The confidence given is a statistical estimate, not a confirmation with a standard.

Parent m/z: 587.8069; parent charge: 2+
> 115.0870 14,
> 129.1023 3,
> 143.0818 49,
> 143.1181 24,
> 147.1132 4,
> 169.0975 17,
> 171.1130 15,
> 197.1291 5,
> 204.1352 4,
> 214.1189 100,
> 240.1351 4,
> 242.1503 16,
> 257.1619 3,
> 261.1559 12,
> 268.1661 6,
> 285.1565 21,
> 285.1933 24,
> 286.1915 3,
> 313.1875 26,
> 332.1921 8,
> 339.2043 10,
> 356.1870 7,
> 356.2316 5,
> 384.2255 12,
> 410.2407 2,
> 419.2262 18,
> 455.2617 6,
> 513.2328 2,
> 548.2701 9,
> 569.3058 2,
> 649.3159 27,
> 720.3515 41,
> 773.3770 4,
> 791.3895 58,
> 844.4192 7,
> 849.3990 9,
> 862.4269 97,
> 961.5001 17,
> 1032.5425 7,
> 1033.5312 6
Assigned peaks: 147.1132 (y1+); 204.1352 (y2+); 261.1559 (y3+); 332.1921 (y4+); 419.2262 (y5+); 548.2701 (y6+); 649.3159 (y7+); 720.3515 (y8+); 791.3895 (y9+); 862.4269 (y10+); 961.5001 (y11+); 1032.5425 (y12+); 143.0818 (b2+); 214.1189 (b3+); 313.1875 (b4+); 384.2255 (b5+); 455.2617 (b6+); 129.1023 (y1-H2O+); 773.3770 (y9-H2O+); 844.4192 (y10-H2O+); 115.0870 (a2+); 285.1933 (a4+); 356.2316 (a5+); 143.1181 (internal AV-CO); 171.1130 (internal AV); 242.1503 (internal AAV)
Sequence: AAAVAAATESAGGK
Chance of being right: 99%
Modifications: none; Monoisotopic mass: 1173.5990 Da; Mass error: +0.2 ppm; Explained intensity: 86%; Protein's organism: Gallus gallus; Neutral mass: 1173.599 Da; Cleavage: one end was not made by the enzyme; Order not shown by the fragments: none

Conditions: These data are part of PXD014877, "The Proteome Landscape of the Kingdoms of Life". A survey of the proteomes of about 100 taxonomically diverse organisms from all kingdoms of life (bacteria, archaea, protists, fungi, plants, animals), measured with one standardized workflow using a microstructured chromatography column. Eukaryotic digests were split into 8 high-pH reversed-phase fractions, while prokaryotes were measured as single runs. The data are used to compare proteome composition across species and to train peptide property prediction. The sample: organism: Gallus gallus; fraction: high-pH fraction 7. Proteins were digested with trypsin. MS instrument: Q Exactive | fragmentation: HCD.